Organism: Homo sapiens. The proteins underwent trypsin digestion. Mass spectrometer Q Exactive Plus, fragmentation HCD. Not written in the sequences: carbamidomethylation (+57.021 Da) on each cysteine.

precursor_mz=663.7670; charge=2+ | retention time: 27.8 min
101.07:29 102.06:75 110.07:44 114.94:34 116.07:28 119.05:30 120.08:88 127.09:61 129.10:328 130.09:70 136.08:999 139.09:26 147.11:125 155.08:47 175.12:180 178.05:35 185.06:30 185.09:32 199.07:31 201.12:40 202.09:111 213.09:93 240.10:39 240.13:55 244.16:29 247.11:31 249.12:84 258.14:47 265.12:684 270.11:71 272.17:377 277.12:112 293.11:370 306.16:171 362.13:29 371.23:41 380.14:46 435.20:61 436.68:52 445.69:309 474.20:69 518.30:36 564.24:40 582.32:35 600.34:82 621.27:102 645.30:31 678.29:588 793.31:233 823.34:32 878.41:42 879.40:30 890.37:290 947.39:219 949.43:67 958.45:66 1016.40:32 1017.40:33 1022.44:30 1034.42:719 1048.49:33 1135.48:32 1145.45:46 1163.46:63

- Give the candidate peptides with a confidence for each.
  1. YESGPDGGEEMR (prob. 99%)

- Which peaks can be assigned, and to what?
  immonium E 102.06, int. GP-CO 127.09, immonium Y 136.08, int. GP 155.08, y1 175.12, int. PD-CO 185.09, int. PD 213.09, a2 265.12, int. GPD 270.11, b2 293.11, y2 306.16, b3-H2O 362.13, b3 380.14, y3 435.20, y8-H2O++ 436.68, y8++ 445.69, y9++ 474.20, y4 564.24, y5 621.27, y6 678.29, y7 793.31, y8 890.37, y9 947.39, y10-H2O 1016.40, y10-NH3 1017.40, y10 1034.42, y11-H2O 1145.45, y11 1163.46